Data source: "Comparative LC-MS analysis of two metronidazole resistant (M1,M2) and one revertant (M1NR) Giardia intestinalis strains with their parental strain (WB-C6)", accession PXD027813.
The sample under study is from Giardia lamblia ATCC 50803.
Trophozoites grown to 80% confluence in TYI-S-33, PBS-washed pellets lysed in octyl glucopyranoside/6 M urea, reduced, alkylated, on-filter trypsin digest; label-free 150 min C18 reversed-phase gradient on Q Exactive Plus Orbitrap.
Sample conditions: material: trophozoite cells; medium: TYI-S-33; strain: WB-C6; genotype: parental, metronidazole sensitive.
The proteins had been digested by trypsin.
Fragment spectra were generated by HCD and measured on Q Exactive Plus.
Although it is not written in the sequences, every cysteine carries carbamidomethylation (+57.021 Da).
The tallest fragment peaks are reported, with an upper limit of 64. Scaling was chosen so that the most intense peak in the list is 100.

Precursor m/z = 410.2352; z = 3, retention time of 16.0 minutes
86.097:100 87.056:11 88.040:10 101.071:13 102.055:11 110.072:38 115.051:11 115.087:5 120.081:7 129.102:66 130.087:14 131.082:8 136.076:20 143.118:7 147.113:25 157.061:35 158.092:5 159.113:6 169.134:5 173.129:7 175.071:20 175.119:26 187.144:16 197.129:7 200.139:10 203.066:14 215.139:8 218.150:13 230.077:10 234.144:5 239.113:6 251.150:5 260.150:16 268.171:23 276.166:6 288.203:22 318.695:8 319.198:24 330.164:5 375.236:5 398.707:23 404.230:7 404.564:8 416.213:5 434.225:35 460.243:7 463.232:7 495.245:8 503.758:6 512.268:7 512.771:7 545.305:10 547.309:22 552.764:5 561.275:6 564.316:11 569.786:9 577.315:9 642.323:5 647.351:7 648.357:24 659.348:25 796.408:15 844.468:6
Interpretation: QQKPVTIDTAK
Reliability: very strong
Modifications: none | Calculated mass: 1227.6823 Da | Precursor mass error: +1.2 ppm | Share of listed intensity explained: 43% | Bond coverage: 6 of 10 | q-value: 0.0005 | Protein's organism: Giardia intestinalis | Precursor neutral mass: 1227.684 Da | Order not fixed by the main ion series: Q1-V5
Labelled peaks:
m/z 86.097: immonium L/I
m/z 129.102: y1-H2O
m/z 434.225: y4
m/z 147.113: y1
m/z 648.357: y6
m/z 319.198: y3
m/z 547.309: y5
m/z 130.087: y1-NH3
m/z 218.150: y2
m/z 101.071: a1
m/z 564.316: b5-NH3
m/z 88.040: immonium D
m/z 200.139: y2-H2O
m/z 404.564: precursor-H2O³⁺ iso1
m/z 404.230: precursor-H2O³⁺
m/z 239.113: b2-H2O
m/z 330.164: int(TID)
m/z 416.213: y4-H2O